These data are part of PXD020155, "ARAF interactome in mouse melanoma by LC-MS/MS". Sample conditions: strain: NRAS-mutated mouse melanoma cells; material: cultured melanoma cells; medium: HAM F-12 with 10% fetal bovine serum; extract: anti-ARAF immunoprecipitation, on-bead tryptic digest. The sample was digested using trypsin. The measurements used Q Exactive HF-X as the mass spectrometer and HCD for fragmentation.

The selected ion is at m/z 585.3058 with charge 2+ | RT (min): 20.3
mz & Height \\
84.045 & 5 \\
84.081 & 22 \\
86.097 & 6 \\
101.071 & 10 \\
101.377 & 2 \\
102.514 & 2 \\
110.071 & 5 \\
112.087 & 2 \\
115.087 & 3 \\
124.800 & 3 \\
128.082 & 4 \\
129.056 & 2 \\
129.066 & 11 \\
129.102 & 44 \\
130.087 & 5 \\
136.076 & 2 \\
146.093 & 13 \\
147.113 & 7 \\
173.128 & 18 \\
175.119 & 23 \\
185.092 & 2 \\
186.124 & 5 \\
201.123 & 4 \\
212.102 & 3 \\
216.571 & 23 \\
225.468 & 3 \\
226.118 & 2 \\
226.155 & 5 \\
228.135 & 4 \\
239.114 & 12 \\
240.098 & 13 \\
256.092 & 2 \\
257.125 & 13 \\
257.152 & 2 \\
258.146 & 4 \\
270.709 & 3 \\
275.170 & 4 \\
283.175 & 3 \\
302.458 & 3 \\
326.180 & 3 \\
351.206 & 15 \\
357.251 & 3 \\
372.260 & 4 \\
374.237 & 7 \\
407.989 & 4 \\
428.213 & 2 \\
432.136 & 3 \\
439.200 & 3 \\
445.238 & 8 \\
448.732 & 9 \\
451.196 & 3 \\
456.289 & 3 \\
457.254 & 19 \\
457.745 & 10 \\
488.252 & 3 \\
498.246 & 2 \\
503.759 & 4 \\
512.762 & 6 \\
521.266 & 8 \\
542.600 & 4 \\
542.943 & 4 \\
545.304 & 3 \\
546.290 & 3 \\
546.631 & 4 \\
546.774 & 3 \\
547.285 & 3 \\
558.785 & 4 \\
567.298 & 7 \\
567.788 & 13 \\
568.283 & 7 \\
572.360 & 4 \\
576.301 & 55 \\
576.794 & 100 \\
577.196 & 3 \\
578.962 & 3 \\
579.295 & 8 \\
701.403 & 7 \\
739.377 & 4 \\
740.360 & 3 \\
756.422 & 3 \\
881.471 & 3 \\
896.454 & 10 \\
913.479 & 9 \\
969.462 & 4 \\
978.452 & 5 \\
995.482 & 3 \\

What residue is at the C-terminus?
Arginine, R.

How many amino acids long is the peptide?
9 residues.

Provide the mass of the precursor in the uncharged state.
That works out to 1168.597 Da: (m/z − 1.00728) × 2.

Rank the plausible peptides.
QQPDEQLRR (confidence 85%) or another sequence or form (confidence 15%)

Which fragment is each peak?
y1 175.119; y4 572.360; y5 701.403; y5²⁺ 351.206; y7 913.479; y7²⁺ 457.254; y8²⁺ 521.266; b2 257.125; b8 995.482; b8²⁺ 498.246; y7-NH3 896.454; y7-NH3²⁺ 448.732; y8-NH3²⁺ 512.762; b2-H2O 239.114; b2-NH3 240.098; b4-H2O 451.196; b8-NH3 978.452; a1 101.071; a3 326.180; precursor-H2O²⁺ 576.301; precursor-NH3²⁺ 576.794; internal QP 226.118; imm. E-H2O 84.045; imm. L/I 86.097; imm. R-NH3 112.087

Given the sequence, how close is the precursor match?
The m/z should be 585.3047 in theory, so the error is +1.8 ppm.

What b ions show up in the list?
b2 and b8.